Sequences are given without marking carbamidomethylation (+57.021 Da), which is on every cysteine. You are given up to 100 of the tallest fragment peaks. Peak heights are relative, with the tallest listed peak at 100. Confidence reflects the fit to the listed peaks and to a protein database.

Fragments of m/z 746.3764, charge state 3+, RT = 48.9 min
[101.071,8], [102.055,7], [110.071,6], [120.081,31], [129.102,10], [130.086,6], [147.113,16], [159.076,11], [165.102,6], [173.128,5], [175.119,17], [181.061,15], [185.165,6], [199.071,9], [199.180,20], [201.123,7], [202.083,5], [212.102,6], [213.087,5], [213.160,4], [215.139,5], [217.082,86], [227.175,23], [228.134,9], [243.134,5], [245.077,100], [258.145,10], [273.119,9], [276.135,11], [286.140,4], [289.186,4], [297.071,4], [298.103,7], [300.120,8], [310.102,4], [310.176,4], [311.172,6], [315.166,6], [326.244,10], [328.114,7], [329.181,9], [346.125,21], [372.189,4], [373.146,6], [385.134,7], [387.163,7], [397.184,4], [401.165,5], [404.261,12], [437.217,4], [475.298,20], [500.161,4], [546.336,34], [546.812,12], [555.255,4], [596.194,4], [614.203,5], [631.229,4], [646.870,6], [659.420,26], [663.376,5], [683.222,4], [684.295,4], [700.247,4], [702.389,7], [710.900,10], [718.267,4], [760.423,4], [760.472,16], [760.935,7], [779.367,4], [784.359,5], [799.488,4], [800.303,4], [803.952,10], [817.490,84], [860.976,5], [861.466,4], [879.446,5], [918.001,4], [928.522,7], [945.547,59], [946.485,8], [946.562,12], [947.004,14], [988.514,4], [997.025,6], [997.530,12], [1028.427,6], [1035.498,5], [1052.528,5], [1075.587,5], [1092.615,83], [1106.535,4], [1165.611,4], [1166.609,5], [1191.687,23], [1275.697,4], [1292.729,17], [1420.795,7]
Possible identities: {"DETGNNSVQTVFQGTLAATKR": "very high, 99%"}
Modified residues: none; Mass error: -0.5 ppm; Source protein: E3 ubiquitin-protein ligase RNF213 (RNF213, Q63HN8); Taxon: Homo sapiens
Peaks accounted for:
b(2): 245.077
a(2): 217.082
y(8): 817.490
y(10): 1092.615
y(9): 945.547
y(5): 546.336
imm(F): 120.081
y(6): 659.420
y(11): 1191.687
b(3): 346.125
y(4): 475.298
y(1): 175.119
y(12): 1292.729
y(7): 760.472
y(3): 404.261
y(19)++ M+1: 997.530
y(10)++: 546.812
int TG: 159.076
int FQ: 276.135
y(15)++: 803.952
y(13)++: 710.900
int VQ: 228.134
int VQT: 329.181
int TGN: 273.119
imm(Q): 101.071
int TGNN: 387.163
b(3)-H2O: 328.114
y(9)-NH3: 928.522
imm(E): 102.055
b(4)-H2O: 385.134
y(13): 1420.795
int TV: 201.123
y(13)-NH3++: 702.389
int VQT-H2O: 311.172
int SVQ: 315.166
y(19)++: 997.025
y(12)++: 646.870
b(10)-H2O: 1028.427
int GNNS: 373.146
int TL: 215.139
b(6)-NH3: 614.203
int TV-CO: 173.128
y(10)-NH3: 1075.587
int NS: 202.083
y(16)++: 860.976
b(7)-H2O: 700.247
b(6): 631.229
y(19)-NH3++: 988.514
b(8)-NH3: 800.303
b(5)-NH3: 500.161
y(17)++: 918.001
b(7): 718.267
y(12)-NH3: 1275.697

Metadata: The biological source of the sample is Homo sapiens. Digestion protease: trypsin. Precursors were fragmented using HCD.